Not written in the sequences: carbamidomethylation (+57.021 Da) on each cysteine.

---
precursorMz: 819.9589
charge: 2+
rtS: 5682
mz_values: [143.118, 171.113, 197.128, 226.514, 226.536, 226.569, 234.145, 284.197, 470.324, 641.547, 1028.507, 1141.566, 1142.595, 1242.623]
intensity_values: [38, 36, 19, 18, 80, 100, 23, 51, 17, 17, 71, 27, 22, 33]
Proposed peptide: GILLTLGGEGAYFISK (0.90)
Mods: none
Calculated mass: 1637.9029 Da
Precursor error: +0.2 ppm
Intensity explained: 40%
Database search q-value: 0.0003
Neutral mass: 1637.903 Da
Order not fixed by the main ion series: G1-I2, L4-L6, G7-I14, S15-K16
Fragment matches: a2 (143.118), b2 (171.113), y2 (234.145), b3 (284.197), y10 (1028.507)

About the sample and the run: Organism: Fervidobacterium changbaicum. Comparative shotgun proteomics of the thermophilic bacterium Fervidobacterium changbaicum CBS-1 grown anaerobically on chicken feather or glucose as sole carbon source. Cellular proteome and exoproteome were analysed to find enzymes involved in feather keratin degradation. Sample conditions: strain: CBS-1; genome: CP026721. Cleavage enzyme: trypsin. Data were collected on Orbitrap Exploris 480.